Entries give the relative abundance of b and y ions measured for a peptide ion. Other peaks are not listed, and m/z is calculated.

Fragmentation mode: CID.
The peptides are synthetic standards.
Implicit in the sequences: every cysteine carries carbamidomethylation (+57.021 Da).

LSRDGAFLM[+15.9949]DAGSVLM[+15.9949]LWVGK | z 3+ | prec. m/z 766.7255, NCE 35
236.629	1	b4 2+
245.145	1	y4 2+
265.140	1	b5 2+
303.203	22	y3
357.224	4	b3
374.193	1	b7 2+
375.204	2	y6 2+
431.746	6	y7 2+
472.251	6	b4
481.281	5	y8 2+
489.282	45	y4
504.253	9	b9 2+
529.273	2	b5
553.307	3	y10 2+
561.766	18	b10 2+
588.826	17	y11 2+
597.285	22	b11 2+
600.310	7	b6
602.366	30	y5
625.795	8	b12 2+
646.339	14	y12 2+
669.311	17	b13 2+
718.846	38	b14 2+
719.857	18	y13 2+
747.378	14	b7
749.401	58	y6
775.388	5	b15 2+
776.399	5	y14 2+
848.905	18	b16 2+
849.933	13	y15 2+
860.462	13	b8
862.486	75	y7
885.452	4	y16 2+
913.963	21	y17 2+
961.554	21	y8
1007.498	10	b9
1048.586	100	y9
1049.527	66	y19 2+
1076.532	22	b20 2+
1093.043	3	y20 2+
1105.607	37	y10
1122.525	5	b10
1176.645	5	y11
1193.562	5	b11
1250.583	2	b12
1291.672	5	y12
1337.615	2	b13
1436.684	2	b14
1438.707	1	y13
1549.768	1	b15
1551.791	1	y14
1769.896	1	y16

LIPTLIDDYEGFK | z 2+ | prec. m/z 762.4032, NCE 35
227.175	1	b2
294.181	1	y2
324.228	1	b3
351.203	1	y3
379.671	1	y6 2+
425.276	1	b4
437.185	1	y7 2+
480.245	1	y4
493.727	1	y8 2+
538.360	2	b5
600.793	1	y10 2+
643.309	1	y5
649.319	100	y11 2+
651.444	2	b6
705.861	1	y12 2+
758.336	1	y6
873.362	3	y7
881.498	1	b8
986.447	5	y8
1044.561	1	b9
1099.531	1	y9
1173.604	1	b10
1200.578	1	y10
1230.625	1	b11
1297.631	7	y11
1377.694	1	b12
1410.715	1	y12

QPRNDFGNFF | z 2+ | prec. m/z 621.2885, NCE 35
226.119	1	b2
306.148	1	b5 2+
313.155	28	y2
382.220	1	b3
408.193	1	b7 2+
427.198	2	y3
465.215	9	b8 2+
484.219	5	y4
496.263	2	b4
538.749	100	b9 2+
557.259	4	y9 2+
631.287	6	y5
746.314	1	y6
758.358	5	b6
815.379	3	b7
860.357	2	y7
929.422	13	b8
1016.458	1	y8
1076.491	5	b9
1113.511	1	y9

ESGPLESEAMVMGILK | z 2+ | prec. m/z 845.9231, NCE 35
260.197	4	y2
274.103	1	b3
371.156	1	b4
373.281	3	y3
430.302	16	y4
484.240	4	b5
496.269	1	y9 2+
561.343	25	y5
604.307	2	y11 2+
613.283	9	b6
660.411	19	y6
700.315	4	b7
709.375	23	y13 2+
737.886	31	y14 2+
781.402	13	y15 2+
791.452	20	y7
829.357	7	b8
862.489	22	y8
900.395	4	b9
991.531	23	y9
1031.435	3	b10
1078.563	100	y10
1130.503	7	b11
1207.606	35	y11
1261.544	5	b12
1318.565	2	b13
1320.690	3	y12
1417.743	2	y13
1431.649	6	b14
1474.764	2	y14
1544.734	6	b15
1561.796	1	y15

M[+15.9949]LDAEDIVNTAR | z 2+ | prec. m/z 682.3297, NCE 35
246.156	5	y2
261.127	14	b2
337.203	1	y6 2+
347.204	10	y3
376.154	16	b3
447.191	15	b4
459.238	10	y8 2+
461.247	51	y4
552.270	2	y10 2+
560.315	53	y5
576.233	20	b5
608.812	3	y11 2+
673.399	100	y6
691.260	7	b6
788.426	47	y7
804.344	24	b7
903.413	27	b8
917.469	35	y8
988.506	33	y9
1017.456	7	b9
1103.533	50	y10
1118.503	5	b10
1189.541	12	b11
1216.617	3	y11

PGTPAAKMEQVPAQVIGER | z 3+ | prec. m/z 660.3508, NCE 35
256.129	9	b3
287.171	1	y5 2+
304.162	2	y2
312.179	1	b7 2+
351.201	2	y6 2+
353.182	1	b4
361.183	9	y3
424.219	6	b5
435.246	64	y8 2+
442.221	3	b9 2+
474.267	12	y4
484.780	5	y9 2+
495.256	17	b6
506.250	7	b10 2+
548.809	4	y10 2+
555.784	14	b11 2+
573.336	12	y5
604.311	8	b12 2+
613.330	7	y11 2+
623.351	33	b7
639.829	7	b13 2+
701.394	13	y6
753.393	7	b15 2+
754.392	4	b8
772.431	9	y7
778.417	3	y14 2+
809.935	5	b16 2+
813.935	6	y15 2+
838.445	2	b17 2+
862.462	65	y16 2+
869.484	100	y8
883.434	9	b9
902.967	3	b18 2+
912.985	11	y17 2+
941.496	5	y18 2+
968.552	5	y9
1011.493	3	b10
1096.611	2	y10
1110.561	20	b11
1225.654	1	y11
1278.651	1	b13

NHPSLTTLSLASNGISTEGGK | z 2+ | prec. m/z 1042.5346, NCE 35
349.162	1	b3
390.198	4	y4
436.194	2	b4
475.233	1	y10 2+
491.246	7	y5
549.278	5	b5
567.293	1	y12 2+
568.309	1	b11 2+
578.278	31	y6
650.326	5	b6
667.352	1	y14 2+
691.362	5	y7
697.357	1	b14 2+
748.384	19	y8
751.373	5	b7
768.399	1	y16 2+
797.415	1	b16 2+
862.427	19	y9
864.457	25	b8
868.457	1	y18 2+
916.984	29	y19 2+
940.971	1	b19 2+
949.458	57	y10
951.489	17	b9
969.482	2	b20 2+
1020.496	64	y11
1064.573	11	b10
1133.580	29	y12
1135.611	31	b11
1220.612	82	y13
1222.643	11	b12
1333.696	23	y14
1336.686	8	b13
1393.707	4	b14
1434.743	26	y15
1506.791	21	b15
1535.791	29	y16
1593.823	3	b16
1648.875	7	y17
1694.871	2	b17
1735.907	8	y18
1823.913	8	b18
1832.960	100	y19
1880.935	1	b19
1937.956	1	b20

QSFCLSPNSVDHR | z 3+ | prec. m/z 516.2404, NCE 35
156.593	2	y2 2+
175.119	2	y1
214.106	1	y3 2+
216.098	1	b2
263.640	3	y4 2+
307.156	3	y5 2+
312.178	15	y2
363.166	7	b3
364.178	2	y6 2+
412.704	87	y7 2+
427.205	10	y3
456.220	100	y8 2+
523.197	1	b4
526.273	6	y4
592.777	28	y10 2+
613.305	9	y5
636.281	1	b5
666.312	20	y11 2+
709.828	4	y12 2+
723.313	2	b6
727.348	3	y6
820.366	1	b7
824.401	14	y7
911.433	1	y8
934.409	1	b8
1021.441	1	b9
1024.517	1	y9
1120.509	1	b10
1184.548	1	y10
1235.536	1	b11

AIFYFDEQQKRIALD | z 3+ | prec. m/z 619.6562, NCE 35
185.128	1	b2
247.129	1	y2
294.179	1	y5 2+
318.166	1	y3
332.197	2	b3
358.227	1	y6 2+
422.256	1	y7 2+
431.250	1	y4
486.285	1	y8 2+
495.260	1	b4
550.807	1	y9 2+
587.351	1	y5
608.320	2	y10 2+
635.809	1	b10 2+
642.329	1	b5
681.854	6	y11 2+
713.859	1	b11 2+
715.446	1	y6
757.356	1	b6
763.386	17	y12 2+
770.401	2	b12 2+
805.920	4	b13 2+
836.920	100	y13 2+
843.505	1	y7
862.462	11	b14 2+
886.398	1	b7
893.462	1	y14 2+
971.563	1	y8
1014.457	1	b8
1100.606	1	y9
1142.515	1	b9

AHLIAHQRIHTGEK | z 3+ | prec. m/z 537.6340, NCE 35
167.092	1	y3 2+
209.103	20	b2
217.616	1	y4 2+
218.139	1	b4 2+
276.155	1	y2
286.145	1	y5 2+
322.187	13	b3
333.177	1	y3
386.217	1	b7 2+
420.738	1	y7 2+
434.225	2	y4
435.271	3	b4
464.267	1	b8 2+
484.767	3	y8 2+
506.309	2	b5
520.809	3	b9 2+
553.297	5	y9 2+
571.283	1	y5
588.815	13	y10 2+
589.339	13	b10 2+
643.367	2	b6
645.357	37	y11 2+
668.373	2	b12 2+
684.367	2	y6
701.899	100	y12 2+
732.895	11	b13 2+
771.426	1	b7
840.469	1	y7
968.527	1	y8
1040.611	1	b9
1105.586	1	y9
1176.623	1	y10

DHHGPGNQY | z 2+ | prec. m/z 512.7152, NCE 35
182.081	4	y1
253.093	7	b2
310.140	5	y2
358.149	6	b7 2+
386.672	1	y7 2+
390.152	6	b3
422.178	100	b8 2+
424.183	5	y3
447.173	20	b4
481.204	9	y4
544.226	1	b5
578.257	6	y5
601.248	3	b6
635.278	9	y6
715.291	10	b7
772.337	9	y7
843.349	2	b8